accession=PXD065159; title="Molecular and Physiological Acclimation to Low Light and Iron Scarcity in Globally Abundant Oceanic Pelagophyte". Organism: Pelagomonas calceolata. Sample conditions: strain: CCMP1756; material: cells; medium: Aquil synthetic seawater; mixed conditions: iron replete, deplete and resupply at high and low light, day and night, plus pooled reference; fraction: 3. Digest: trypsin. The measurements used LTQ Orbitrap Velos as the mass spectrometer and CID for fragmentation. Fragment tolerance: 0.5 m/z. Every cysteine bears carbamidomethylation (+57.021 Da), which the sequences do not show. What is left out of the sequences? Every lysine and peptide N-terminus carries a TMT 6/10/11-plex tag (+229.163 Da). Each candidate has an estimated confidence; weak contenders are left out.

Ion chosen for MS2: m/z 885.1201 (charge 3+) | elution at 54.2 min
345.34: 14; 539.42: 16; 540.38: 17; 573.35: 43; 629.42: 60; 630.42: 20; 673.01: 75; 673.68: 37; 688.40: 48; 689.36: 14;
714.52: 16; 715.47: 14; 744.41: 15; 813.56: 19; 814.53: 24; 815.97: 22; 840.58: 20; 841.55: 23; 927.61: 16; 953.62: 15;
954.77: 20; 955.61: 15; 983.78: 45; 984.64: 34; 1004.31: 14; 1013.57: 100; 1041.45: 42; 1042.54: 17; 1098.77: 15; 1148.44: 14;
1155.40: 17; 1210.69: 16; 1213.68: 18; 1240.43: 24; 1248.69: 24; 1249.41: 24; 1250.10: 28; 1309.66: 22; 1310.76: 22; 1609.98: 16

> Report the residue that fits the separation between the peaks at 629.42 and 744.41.
Spacing 114.99 -> aspartate (D), residue mass 115.03.

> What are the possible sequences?
DIDDTSFGNDTAAKDAAQALR, probability 99%

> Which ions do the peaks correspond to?
b1 at 345.34 | y5-H2O at 540.38 | b3 at 573.35 | y6 at 629.42 | y6 13C at 630.42 | y11++ at 673.01 | b4 at 688.40 | b4 13C at 689.36 | y7 at 744.41 | y14++ at 815.97 | y17++ at 983.78 | b15-H2O++ at 1004.31 | y18++ at 1041.45 | y19++ at 1098.77 | b18++ at 1148.44 | y20++ at 1155.40 | b20++ at 1240.43 | b10 at 1309.66 | b10 13C at 1310.76

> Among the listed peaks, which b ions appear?
b1, b3, b4, b10, b18 and b20.

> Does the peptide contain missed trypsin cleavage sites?
1 missed: after K14.